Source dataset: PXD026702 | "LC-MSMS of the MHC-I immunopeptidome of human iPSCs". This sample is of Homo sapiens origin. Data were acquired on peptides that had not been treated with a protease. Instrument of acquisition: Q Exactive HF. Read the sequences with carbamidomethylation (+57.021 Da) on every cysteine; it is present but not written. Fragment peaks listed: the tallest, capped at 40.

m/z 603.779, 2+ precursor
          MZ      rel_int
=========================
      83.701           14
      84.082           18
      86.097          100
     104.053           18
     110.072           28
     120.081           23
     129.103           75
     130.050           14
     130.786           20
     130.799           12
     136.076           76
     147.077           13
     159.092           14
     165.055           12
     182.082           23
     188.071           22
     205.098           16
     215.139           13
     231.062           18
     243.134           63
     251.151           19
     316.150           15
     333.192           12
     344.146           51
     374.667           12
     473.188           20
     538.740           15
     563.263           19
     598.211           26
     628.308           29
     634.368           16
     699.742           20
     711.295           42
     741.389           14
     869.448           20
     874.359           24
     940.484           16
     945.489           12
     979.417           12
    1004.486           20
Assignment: DSHEELYKW - probable
Modified residues: none; Elemental formula: C55H75N13O18; Explained intensity: 37%; Bonds covered: 5 of 8; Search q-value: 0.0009; From protein: Cytoplasmic dynein 1 heavy chain 1 (DYNC1H1, Q14204); Taxon: Homo sapiens; Precursor neutral mass: 1205.543 Da; Stretches of unproven order: D1-S2, H3-E5
Peaks accounted for: [(84.082, "Imm-K-NH3"), (86.097, "Imm-L/I"), (110.072, "Imm-H"), (136.076, "Imm-Y"), (159.092, "Imm-W"), (205.098, "y1"), (333.192, "y2"), (598.211, "b5"), (711.295, "b6"), (874.359, "b7"), (1004.486, "y7")]
Likely interfering peptide: RQVEDLQATF [z=2] - b5 628.308, b6 741.389, b7 869.448, b8 940.484